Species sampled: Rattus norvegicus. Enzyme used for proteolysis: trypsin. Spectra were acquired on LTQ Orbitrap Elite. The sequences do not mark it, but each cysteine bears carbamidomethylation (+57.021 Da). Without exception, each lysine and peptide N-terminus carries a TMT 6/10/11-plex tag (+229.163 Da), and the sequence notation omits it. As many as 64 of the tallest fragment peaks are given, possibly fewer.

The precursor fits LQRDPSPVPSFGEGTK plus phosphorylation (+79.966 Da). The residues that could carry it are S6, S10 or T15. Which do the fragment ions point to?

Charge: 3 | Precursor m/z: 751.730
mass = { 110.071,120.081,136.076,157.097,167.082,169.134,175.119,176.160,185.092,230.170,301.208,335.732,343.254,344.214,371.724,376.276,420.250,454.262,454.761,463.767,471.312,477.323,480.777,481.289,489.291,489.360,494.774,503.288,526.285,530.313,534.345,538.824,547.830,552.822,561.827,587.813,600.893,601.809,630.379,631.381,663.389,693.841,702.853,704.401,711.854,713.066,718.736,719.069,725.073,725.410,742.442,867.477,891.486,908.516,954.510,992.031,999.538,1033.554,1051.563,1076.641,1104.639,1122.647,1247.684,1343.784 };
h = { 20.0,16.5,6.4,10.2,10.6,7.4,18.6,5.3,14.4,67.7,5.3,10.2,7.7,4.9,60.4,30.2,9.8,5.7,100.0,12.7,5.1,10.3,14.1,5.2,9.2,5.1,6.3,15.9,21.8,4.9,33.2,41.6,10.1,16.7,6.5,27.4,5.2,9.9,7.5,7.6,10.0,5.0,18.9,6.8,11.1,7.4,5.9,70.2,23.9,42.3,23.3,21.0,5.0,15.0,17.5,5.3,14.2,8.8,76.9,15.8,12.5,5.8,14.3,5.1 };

The fragment evidence, y8++ at 526.285, y7+ at 954.510 and y8+ at 1051.563, agrees with S6 but not with S10. There is a fit between y8++ at 526.285, y3+ at 534.345 and y8+ at 1051.563 and S6, and none between y8++ at 526.285, y3+ at 534.345 and y8+ at 1051.563 and T15. Site assignment: S6 (LQRDPS[Phospho]PVPSFGEGTK).

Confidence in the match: very strong, 99%
Peak annotations: 454.761 = b6-H3PO4++ | 1051.563 = y8+ | 719.069 = precursor-H3PO4+++ | 230.170 = cleaved tag | 371.724 = b4++ | 725.410 = b4-NH3+ | 534.345 = y3+ | 376.276 = y1+ | 742.442 = b4+ | 526.285 = y8++ | 867.477 = y6+ | 954.510 = y7+ | 552.822 = b8-H3PO4++ | 120.081 = imm. F | 503.288 = b7-H3PO4++ | 908.516 = b6-H3PO4+ | 185.092 = internal PS | 1247.684 = y10+ | 1104.639 = b8-H3PO4+ | 167.082 = internal PS-H2O | 477.323 = y2+ | 157.097 = internal PS-CO | 663.389 = y4+ | 601.809 = b8++ | 420.250 = b5++ | 1033.554 = y8-H2O+ | 343.254 = b1+ | 471.312 = b2+